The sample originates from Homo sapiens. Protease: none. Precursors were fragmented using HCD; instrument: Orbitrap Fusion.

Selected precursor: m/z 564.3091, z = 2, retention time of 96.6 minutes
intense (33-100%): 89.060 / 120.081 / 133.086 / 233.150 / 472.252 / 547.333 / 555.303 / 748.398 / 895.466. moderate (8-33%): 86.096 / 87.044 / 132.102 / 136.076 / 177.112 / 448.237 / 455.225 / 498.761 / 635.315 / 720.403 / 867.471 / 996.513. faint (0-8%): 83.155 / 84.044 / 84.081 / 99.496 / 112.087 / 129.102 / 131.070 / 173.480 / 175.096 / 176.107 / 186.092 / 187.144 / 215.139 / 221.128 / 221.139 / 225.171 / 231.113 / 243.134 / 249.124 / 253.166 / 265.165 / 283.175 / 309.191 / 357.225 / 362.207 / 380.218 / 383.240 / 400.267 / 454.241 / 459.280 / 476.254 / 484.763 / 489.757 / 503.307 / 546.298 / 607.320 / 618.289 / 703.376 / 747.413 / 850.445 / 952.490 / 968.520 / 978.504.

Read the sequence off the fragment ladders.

The precursor ion at m/z 564.3091 carries charge 2+, so its neutral mass is 1126.604 Da.

Start at 19.018 (water plus a proton) and follow the y series from the C-terminus:
y1 132.102: +113.084 = L/I
y2 233.150: +101.048 = T
y3 380.218: +147.068 = F
Subtracting the last y ion from MH+: 747.39 = a gap, left open

Series: b; read from: N-terminus; start: a proton (1.007):
b ion 357.225: +356.218 = a gap, left open
b ion 472.252: +115.027 = D
b ion 635.315: +163.063 = Y
b ion 748.398: +113.083 = L/I
b ion 895.466: +147.068 = F
b ion 996.513: +101.047 = T
From the end of the b ladder to the whole peptide (MH+, less water): 113.09 = L/I

Putting the steps together: {356.218}DYLFTL. This is not a full sequence. Each L may be isoleucine.

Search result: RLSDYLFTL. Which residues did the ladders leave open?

- RLS: calculated 356.217, observed 356.218
Total: 1126.602 Da calculated, 1126.604 Da from the precursor.

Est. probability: 99%
Ion assignments: y1 (132.10), y2 (233.15), y3 (380.22), b3 (357.23), b4 (472.25), b5 (635.32), b6 (748.40), b7 (895.47), b7^2 (448.24), b8 (996.51), b8^2 (498.76), y2-H2O (215.14), y3-H2O (362.21), b2-NH3 (253.17), b4-H2O (454.24), b4-NH3 (455.23), b5-NH3 (618.29), b8-H2O (978.50), b8-H2O^2 (489.76), a5 (607.32), a6 (720.40), a7 (867.47), a8 (968.52), prec-H2O^2 (555.30), int(FT-CO) (221.13), int(FT-H2O) (231.11), int(FT) (249.12), imm(L/I) (86.10), imm(R-NH3) (112.09), imm(F) (120.08), imm(Y) (136.08)